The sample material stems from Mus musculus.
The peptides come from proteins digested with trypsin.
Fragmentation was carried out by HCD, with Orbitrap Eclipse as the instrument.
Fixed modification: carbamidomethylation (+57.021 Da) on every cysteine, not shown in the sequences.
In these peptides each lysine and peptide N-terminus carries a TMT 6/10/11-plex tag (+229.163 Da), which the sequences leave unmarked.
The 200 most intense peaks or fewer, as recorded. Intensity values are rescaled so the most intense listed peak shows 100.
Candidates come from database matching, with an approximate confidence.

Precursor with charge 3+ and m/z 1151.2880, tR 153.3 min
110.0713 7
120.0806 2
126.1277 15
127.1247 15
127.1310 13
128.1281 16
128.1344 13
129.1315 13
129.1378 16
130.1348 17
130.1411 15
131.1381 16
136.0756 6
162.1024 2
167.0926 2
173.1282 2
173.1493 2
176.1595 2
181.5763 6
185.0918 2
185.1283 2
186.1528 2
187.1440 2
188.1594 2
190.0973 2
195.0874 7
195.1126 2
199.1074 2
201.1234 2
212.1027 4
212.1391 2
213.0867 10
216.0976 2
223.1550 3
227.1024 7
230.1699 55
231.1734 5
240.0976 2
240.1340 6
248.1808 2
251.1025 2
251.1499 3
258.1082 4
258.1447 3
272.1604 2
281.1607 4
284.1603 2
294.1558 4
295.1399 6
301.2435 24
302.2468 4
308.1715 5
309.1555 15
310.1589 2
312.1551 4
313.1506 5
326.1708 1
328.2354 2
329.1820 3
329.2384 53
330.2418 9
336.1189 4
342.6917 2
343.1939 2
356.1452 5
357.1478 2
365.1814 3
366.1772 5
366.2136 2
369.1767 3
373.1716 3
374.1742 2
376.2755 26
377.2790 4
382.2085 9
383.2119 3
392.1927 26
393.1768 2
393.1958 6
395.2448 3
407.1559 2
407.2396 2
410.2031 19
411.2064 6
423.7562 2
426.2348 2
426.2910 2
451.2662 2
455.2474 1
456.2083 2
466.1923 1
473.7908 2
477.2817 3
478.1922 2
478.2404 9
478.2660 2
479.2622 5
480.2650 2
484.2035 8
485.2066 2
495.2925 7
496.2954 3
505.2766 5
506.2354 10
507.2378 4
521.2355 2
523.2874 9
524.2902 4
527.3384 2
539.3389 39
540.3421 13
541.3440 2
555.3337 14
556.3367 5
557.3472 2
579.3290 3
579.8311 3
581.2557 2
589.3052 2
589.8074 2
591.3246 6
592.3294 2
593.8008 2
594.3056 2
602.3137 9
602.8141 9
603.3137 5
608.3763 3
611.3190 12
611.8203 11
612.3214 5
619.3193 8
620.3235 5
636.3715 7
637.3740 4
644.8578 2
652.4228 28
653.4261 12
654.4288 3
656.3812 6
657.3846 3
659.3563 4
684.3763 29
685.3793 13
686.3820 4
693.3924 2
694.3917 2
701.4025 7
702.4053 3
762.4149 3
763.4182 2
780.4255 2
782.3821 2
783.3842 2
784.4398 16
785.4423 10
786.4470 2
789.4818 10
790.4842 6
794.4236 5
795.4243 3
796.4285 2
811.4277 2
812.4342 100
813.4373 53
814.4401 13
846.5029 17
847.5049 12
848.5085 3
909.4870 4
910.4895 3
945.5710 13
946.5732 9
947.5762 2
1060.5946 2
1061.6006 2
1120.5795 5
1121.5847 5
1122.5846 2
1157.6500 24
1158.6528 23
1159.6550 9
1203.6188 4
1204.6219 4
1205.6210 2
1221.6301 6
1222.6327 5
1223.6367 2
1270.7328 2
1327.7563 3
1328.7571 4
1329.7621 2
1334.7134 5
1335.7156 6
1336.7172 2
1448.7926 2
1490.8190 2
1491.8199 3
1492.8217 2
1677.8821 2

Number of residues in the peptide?
Its length is 28 residues.

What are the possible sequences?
{"VPEEQPPNTLIGSLAADYGLPDVGHLYK": "firm"}

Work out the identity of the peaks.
{"376.2755": "y1", "539.3389": "y2", "652.4228": "y3", "789.4818": "y4", "395.2448": "y4^2", "846.5029": "y5", "423.7562": "y5^2", "945.5710": "y6", "1060.5946": "y7", "1157.6500": "y8", "579.3290": "y8^2", "1270.7328": "y9", "1327.7563": "y10", "1490.8190": "y11", "329.2384": "b1", "426.2910": "b2", "555.3337": "b3", "684.3763": "b4", "812.4342": "b5", "909.4870": "b6", "1120.5795": "b8", "1221.6301": "b9", "1334.7134": "b10", "794.4236": "b5-H2O", "1203.6188": "b9-H2O", "301.2435": "a1", "527.3384": "a3", "656.3812": "a4", "784.4398": "a5", "167.0926": "GH-CO internal", "173.1282": "SL-CO internal", "185.0918": "PD-CO internal", "185.1283": "LA internal", "195.0874": "GH internal", "195.1126": "PP internal", "199.1074": "PE-CO internal", "201.1234": "SL internal", "212.1027": "PN internal", "213.0867": "PD internal", "216.0976": "NT internal", "223.1550": "HL-CO internal", "227.1024": "PE internal", "240.0976": "EQ-H2O internal", "240.1340": "IGS-H2O internal", "251.1499": "HL internal", "258.1082": "EQ internal", "258.1447": "IGS internal", "272.1604": "SLA internal", "294.1558": "VGH internal", "295.1399": "PNT-H2O internal", "308.1715": "GHL internal", "309.1555": "PPN internal", "312.1551": "PDV internal", "313.1506": "PNT internal", "326.1708": "LPD internal", "329.1820": "NTL internal", "336.1189": "DYG internal", "356.1452": "PEE internal", "369.1767": "PDVG internal", "407.1559": "ADYG internal", "407.2396": "VGHL internal", "410.2031": "PPNT internal", "426.2348": "PNTL internal", "484.2035": "PEEQ internal", "506.2354": "PDVGH internal", "523.2874": "PPNTL internal", "581.2557": "PEEQP internal", "619.3193": "PDVGHL internal", "636.3715": "PPNTLI internal", "110.0713": "immonium H", "136.0756": "immonium Y", "230.1699": "whole tag", "126.1277": "tag reporter", "127.1247": "tag reporter", "127.1310": "tag reporter", "128.1281": "tag reporter", "128.1344": "tag reporter", "129.1315": "tag reporter", "129.1378": "tag reporter", "130.1348": "tag reporter", "130.1411": "tag reporter", "131.1381": "tag reporter", "231.1734": "whole tag 13C", "302.2468": "a1 13C", "310.1589": "PPN internal 13C", "330.2418": "b1 13C", "357.1478": "PEE internal 13C", "377.2790": "y1 13C", "411.2064": "PPNT internal 13C", "485.2066": "PEEQ internal 13C", "507.2378": "PDVGH internal 13C", "524.2902": "PPNTL internal 13C", "540.3421": "y2 13C", "541.3440": "y2 13C2", "556.3367": "b3 13C", "579.8311": "y8^2 13C", "620.3235": "PDVGHL internal 13C", "637.3740": "PPNTLI internal 13C", "653.4261": "y3 13C", "654.4288": "y3 13C2", "657.3846": "a4 13C", "685.3793": "b4 13C", "686.3820": "b4 13C2", "785.4423": "a5 13C", "786.4470": "a5 13C2", "790.4842": "y4 13C", "795.4243": "b5-H2O 13C", "796.4285": "b5-H2O 13C2", "813.4373": "b5 13C", "814.4401": "b5 13C2", "847.5049": "y5 13C", "848.5085": "y5 13C2", "910.4895": "b6 13C", "946.5732": "y6 13C", "947.5762": "y6 13C2", "1061.6006": "y7 13C", "1121.5847": "b8 13C", "1122.5846": "b8 13C2", "1158.6528": "y8 13C", "1159.6550": "y8 13C2", "1204.6219": "b9-H2O 13C", "1205.6210": "b9-H2O 13C2", "1222.6327": "b9 13C", "1223.6367": "b9 13C2", "1328.7571": "y10 13C", "1329.7621": "y10 13C2", "1335.7156": "b10 13C", "1336.7172": "b10 13C2", "1491.8199": "y11 13C", "1492.8217": "y11 13C2"}

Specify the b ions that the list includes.
b1, b2, b3, b4, b5, b6, b8, b9 and b10.

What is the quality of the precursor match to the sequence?
-0.5 ppm, based on a calculated m/z of 1151.2886.

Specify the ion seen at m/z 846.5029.
The peak at m/z 846.5029 belongs to y5, i.e. the last 5 residues (GHLYK), charge 1+.